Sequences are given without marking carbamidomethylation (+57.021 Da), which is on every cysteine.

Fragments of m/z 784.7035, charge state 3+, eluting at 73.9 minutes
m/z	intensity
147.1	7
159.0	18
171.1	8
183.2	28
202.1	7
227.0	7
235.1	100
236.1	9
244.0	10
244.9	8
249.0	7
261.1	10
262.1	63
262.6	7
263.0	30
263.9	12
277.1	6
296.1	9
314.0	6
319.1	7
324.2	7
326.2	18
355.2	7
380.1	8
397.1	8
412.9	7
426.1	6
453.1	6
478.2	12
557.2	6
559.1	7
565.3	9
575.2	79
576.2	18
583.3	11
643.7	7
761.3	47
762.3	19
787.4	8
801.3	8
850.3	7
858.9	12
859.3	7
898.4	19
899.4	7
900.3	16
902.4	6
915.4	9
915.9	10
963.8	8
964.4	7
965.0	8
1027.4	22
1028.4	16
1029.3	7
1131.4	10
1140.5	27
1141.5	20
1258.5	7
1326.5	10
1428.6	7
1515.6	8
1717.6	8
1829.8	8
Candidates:
* YVYPLDSSTWIEHWPTDSR | 99%
Modifications: none
Calculated monoisotopic mass: 2351.0859 Da
Error: +1.2 ppm
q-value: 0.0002
Precursor neutral mass: 2351.089 Da
Order not fixed by the main ion series: Y1-Y3, S7-T9, T16-D17, S18-R19
Peaks accounted for:
- a(2), 235.1
- y(5), 575.2
- y(2), 262.1
- y(6), 761.3
- y(9), 1140.5
- y(8), 1027.4
- y(9) iso1, 1141.5
- y(7), 898.4
- y(6) iso1, 762.3
- y(5) iso1, 576.2
- imm. W, 159.0
- y(8) iso1, 1028.4
- y(4), 478.2
- y(14)^2+, 858.9
- y(10), 1326.5
- y(15)^2+, 915.9
- y(2)-H2O, 244.0
- y(13)^2+, 801.3
- b(13)-H2O^2+, 787.4
- y(15), 1829.8
- y(16)^2+, 963.8
- y(7) iso1, 899.4
- b(3), 426.1
- y(5)-H2O, 557.2

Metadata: Proteins were subjected to digestion with trypsin. How were the ions fragmented? By HCD. Fragment tolerance: 0.5 m/z.